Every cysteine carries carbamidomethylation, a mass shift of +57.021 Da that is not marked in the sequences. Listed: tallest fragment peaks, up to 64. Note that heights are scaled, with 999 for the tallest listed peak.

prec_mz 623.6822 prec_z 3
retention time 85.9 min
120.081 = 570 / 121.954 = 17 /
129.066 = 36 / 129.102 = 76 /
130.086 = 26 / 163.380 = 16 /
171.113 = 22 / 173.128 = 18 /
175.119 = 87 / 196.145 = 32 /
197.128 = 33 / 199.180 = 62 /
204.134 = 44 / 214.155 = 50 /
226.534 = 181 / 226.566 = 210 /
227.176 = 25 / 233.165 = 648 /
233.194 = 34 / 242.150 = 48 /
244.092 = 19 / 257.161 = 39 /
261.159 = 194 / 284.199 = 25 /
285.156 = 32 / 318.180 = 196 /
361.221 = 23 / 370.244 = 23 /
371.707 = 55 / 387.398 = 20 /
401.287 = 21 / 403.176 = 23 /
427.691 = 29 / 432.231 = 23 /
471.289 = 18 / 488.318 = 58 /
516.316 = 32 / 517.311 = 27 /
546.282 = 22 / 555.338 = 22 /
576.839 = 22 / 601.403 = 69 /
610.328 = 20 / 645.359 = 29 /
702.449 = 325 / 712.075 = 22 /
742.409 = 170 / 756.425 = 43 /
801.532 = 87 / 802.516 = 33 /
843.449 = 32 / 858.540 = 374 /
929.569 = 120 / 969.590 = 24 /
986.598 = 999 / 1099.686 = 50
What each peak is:
- y1 +R, 175.119
- y4 +LVE, 516.316
- y5 +E, 645.359
- y6 +P, 742.409
- y6²⁺, 371.707
- y7 +T, 843.449
- b2 +LL, 227.176
- b3 +G, 284.199
- a2, 199.180
Peptide call: LLGVTSVDQLTPELVER [0.90]
PTMs: none
Molecular formula: C82H141N21O28
Error: -0.4 ppm
Intensity explained: 9%
Protein match: L-lactate dehydrogenase (cytochrome) (FOMPIDRAFT_70027, S8EGK0)
Protein positions: 348-364
Precursor neutral mass: 1868.025 Da
Probably co-isolated: FLGAGVTLSLLR, charge 2, m/z 623.88; its peaks: b2 261.159, b3 318.180, y3 401.287, y4 488.318, y5 601.403, y6 702.449, y8 858.540, y10 986.598, y11 1099.686

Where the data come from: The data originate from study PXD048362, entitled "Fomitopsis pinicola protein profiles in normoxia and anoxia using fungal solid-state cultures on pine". Sample origin: Fomitopsis pinicola. Digestion was done with trypsin. Mass spectrometer used: Orbitrap Exploris 480.